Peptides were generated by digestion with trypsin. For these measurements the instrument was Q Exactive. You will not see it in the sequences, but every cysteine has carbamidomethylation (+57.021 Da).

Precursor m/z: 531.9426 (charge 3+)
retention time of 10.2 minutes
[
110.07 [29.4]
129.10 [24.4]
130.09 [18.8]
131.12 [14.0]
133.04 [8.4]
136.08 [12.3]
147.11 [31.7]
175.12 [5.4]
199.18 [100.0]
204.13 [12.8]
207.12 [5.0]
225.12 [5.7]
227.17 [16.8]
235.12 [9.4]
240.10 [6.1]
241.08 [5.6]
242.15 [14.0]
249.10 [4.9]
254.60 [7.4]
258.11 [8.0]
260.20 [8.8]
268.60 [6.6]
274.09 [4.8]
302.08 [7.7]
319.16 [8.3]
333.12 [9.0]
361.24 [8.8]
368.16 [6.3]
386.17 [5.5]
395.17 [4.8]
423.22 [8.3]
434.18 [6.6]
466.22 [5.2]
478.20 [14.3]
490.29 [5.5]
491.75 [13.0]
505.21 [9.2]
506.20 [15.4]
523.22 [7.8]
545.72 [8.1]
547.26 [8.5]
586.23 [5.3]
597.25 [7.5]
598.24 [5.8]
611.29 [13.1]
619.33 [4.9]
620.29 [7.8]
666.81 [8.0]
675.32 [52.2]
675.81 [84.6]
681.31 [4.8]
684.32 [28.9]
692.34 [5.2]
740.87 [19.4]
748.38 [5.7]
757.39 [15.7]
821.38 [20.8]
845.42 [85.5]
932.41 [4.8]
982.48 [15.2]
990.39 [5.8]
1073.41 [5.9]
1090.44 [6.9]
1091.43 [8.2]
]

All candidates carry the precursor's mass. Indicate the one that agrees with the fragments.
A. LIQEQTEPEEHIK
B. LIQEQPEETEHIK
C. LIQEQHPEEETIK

Candidate C. Ion types: b and y; matched: 8 for A, 8 for B and 14 for C.

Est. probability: 99%
Peaks accounted for:
mz,ion
110.07,immonium H
129.10,y1-H2O
130.09,y1-NH3
147.11,y1
199.18,a2
207.12,HP-CO internal
227.17,b2
235.12,HP internal
240.10,QE-H2O internal
242.15,IQ internal
258.11,QE internal
260.20,y2
361.24,y3
368.16,QEQ-H2O internal
386.17,QEQ internal
395.17,EQH internal
423.22,y7 2+
490.29,y4
491.75,y8 2+
523.22,QEQH internal
547.26,y9-NH3 2+
586.23,PEEET internal
611.29,y10-H2O 2+
619.33,y5
620.29,y10 2+
675.32,y11-H2O 2+
675.81,y11-NH3 2+
684.32,y11 2+
740.87,y12 2+
748.38,y6
845.42,y7
982.48,y8